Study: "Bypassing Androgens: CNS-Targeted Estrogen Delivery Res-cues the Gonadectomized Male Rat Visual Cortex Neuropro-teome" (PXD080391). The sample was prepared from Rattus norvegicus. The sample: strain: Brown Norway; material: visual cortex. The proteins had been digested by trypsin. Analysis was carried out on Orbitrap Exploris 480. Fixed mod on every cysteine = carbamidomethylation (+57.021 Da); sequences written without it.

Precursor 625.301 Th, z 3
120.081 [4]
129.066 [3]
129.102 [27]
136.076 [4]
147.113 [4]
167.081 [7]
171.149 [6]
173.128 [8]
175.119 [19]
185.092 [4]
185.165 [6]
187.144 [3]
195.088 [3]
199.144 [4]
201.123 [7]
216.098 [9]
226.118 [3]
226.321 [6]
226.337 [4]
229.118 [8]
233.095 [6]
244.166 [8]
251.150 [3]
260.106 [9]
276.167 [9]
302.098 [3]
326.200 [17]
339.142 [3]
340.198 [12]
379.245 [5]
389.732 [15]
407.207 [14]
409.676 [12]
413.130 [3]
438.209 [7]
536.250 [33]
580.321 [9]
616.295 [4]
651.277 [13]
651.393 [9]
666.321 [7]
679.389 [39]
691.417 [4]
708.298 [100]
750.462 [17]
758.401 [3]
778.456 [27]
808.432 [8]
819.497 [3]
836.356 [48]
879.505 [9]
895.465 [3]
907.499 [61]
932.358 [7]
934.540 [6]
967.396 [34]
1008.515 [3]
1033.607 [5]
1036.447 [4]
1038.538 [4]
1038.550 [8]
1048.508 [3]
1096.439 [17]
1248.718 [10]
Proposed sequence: KIHGGSVVEMQGDEMTR
Confidence: 0.99
Modifications: none; Chemical formula: C76H128N24O27S2; Monoisotopic mass: 1872.8822 Da; Intensity explained: 73%; Cleavages seen: 12 of 16; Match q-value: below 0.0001; Protein match: Isocitrate dehydrogenase [NADP] cytoplasmic (Idh1, P41562); Residues: 4-20; Measured neutral mass: 1872.881 Da; Residues the ladder does not order: K1-H3, G4-S6
Interpreted peaks:
120.081 [4] (?)
129.066 [3] (?)
129.102 [27] (?)
136.076 [4] (?)
147.113 [4] (?)
167.081 [7] (?)
171.149 [6] (int. VV-CO)
173.128 [8] (?)
175.119 [19] (y1)
185.092 [4] (?)
185.165 [6] (?)
187.144 [3] (?)
195.088 [3] (int. HG)
199.144 [4] (int. VV)
201.123 [7] (int. VE-CO)
216.098 [9] (?)
226.118 [3] (?)
226.321 [6] (?)
226.337 [4] (?)
229.118 [8] (int. VE)
233.095 [6] (int. MT)
244.166 [8] (?)
251.150 [3] (int. IH)
260.106 [9] (int. MQ)
276.167 [9] (y2)
302.098 [3] (int. GDE)
326.200 [17] (?)
339.142 [3] (int. HGGS)
340.198 [12] (b7²⁺)
379.245 [5] (b3)
389.732 [15] (b8²⁺)
407.207 [14] (y3)
409.676 [12] (y7-H2O²⁺)
413.130 [3] (?)
438.209 [7] (?)
536.250 [33] (y4)
580.321 [9] (b6)
616.295 [4] (?)
651.277 [13] (y5)
651.393 [9] (a7)
666.321 [7] (?)
679.389 [39] (b7)
691.417 [4] (?)
708.298 [100] (y6)
750.462 [17] (a8)
758.401 [3] (?)
778.456 [27] (b8)
808.432 [8] (?)
819.497 [3] (?)
836.356 [48] (y7)
879.505 [9] (a9)
895.465 [3] (?)
907.499 [61] (b9)
932.358 [7] (?)
934.540 [6] (?)
967.396 [34] (y8)
1008.515 [3] (?)
1033.607 [5] (?)
1036.447 [4] (?)
1038.538 [4] (b10)
1038.550 [8] (?)
1048.508 [3] (?)
1096.439 [17] (y9)
1248.718 [10] (?)